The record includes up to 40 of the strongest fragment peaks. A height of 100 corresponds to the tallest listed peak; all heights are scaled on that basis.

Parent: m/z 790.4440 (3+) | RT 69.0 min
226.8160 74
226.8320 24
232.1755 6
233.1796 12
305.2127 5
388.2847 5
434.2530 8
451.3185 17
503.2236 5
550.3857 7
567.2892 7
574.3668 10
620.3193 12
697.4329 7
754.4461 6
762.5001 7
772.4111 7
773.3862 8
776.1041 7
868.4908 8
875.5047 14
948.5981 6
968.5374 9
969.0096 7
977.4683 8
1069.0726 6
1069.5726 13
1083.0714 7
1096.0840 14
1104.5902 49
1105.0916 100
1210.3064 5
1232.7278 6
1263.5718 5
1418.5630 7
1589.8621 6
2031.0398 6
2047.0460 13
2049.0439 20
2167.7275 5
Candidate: [+304.2071]-EADLEDRIYPTPLTK[+304.2071] - 99%
PTMs: a TMTpro tag on the N-terminus and a TMTpro tag on K15 | Backbone bonds with an ion: 7 of 14 | Source protein: Uncharacterized protein (Bd1012, Q6MP53) | Position in protein: 711-725 | Stretches of unproven order: A2-D3, L4-E5, I8-T11, P12-T14
Identified fragments: 305.2127 intact tag, 434.2530 b1, 451.3185 y1, 567.2892 b7++, 620.3193 b3, 754.4461 y10++, 762.5001 y4, 875.5047 y12++, 968.5374 y14++, 977.4683 b6

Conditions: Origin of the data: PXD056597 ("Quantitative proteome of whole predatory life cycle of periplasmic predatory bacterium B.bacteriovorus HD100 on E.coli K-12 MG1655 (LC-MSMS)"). The sample material stems from Bdellovibrio bacteriovorus HD100. Recorded for this sample: strain: HD100 and K-12 MG1655; material: cell pellet; genotype: wild type; medium: Ca/HEPES buffer. The proteins were cleaved with trypsin. The measurements were made on Orbitrap Fusion Lumos.